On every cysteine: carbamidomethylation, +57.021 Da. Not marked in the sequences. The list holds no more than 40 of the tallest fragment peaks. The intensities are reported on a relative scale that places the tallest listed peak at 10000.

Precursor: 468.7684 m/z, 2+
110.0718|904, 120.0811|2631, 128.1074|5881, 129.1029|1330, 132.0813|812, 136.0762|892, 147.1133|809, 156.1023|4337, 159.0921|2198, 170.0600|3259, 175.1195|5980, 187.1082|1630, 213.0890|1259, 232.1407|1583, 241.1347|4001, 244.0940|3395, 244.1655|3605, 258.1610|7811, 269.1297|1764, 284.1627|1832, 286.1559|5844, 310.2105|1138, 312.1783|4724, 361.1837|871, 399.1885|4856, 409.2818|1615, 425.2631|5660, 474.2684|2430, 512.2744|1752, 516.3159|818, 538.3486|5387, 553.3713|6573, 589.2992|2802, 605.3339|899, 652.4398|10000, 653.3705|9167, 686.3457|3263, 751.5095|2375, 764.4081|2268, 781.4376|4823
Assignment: (+42.01)-LQDLLHR - 98%
Modifications: acetylation on the N-terminus
Elemental formula: C41H69N13O12
Theoretical neutral mass: 935.5189 Da
Error: +3.6 ppm
Intensity explained: 46%
Measured neutral mass: 935.522 Da
What each peak is: y5+ at 653.3705, y1+ at 175.1195, a1+ at 128.1074, y3+ at 425.2631, y4+ at 538.3486, b3+ at 399.1885, y6+ at 781.4376, y2+ at 312.1783, b1+ at 156.1023, internal-QD at 244.0940, y6-NH3+ at 764.4081, b2+ at 284.1627, b4+ at 512.2744, imm(H) at 110.0718

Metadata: Biological source: Homo sapiens. enzyme=trypsin. Fragment ions were generated by HCD.